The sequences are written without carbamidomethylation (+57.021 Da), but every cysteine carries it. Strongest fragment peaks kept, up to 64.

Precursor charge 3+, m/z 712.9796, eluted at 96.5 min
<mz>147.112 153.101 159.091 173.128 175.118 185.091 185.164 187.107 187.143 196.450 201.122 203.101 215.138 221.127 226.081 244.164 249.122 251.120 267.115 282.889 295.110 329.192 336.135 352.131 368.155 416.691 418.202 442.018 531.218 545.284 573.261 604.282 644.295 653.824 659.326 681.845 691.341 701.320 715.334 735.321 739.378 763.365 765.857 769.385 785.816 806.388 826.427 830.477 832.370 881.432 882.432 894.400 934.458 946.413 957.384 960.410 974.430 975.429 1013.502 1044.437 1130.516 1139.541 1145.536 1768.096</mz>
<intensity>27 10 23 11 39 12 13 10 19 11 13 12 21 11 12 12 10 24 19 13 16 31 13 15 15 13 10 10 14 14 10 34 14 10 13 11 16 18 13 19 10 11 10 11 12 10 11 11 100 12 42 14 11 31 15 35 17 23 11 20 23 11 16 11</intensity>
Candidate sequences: {"ETHYIDNNGFNPMWNER": "99%"}
Monoisotopic mass: 2135.9119 Da
Explained intensity: 31%
Organism: Sparus aurata
Precursor neutral mass: 2135.917 Da
Order not shown by the fragments: E1-H3, D6-G9, N15-E16
Matched peaks:
159.091,Imm-W
175.118,y(1)
203.101,a(2)
368.155,b(3)
416.691,y(6)++
418.202,y(3)
531.218,b(4)
604.282,y(4)
644.295,b(5)
735.321,y(5)
832.370,y(6)
946.413,y(7)
1044.437,b(9)

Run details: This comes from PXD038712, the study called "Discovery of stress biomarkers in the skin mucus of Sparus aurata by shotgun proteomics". organism=Sparus aurata. Cleaved with trypsin. Acquisition instrument: Q Exactive.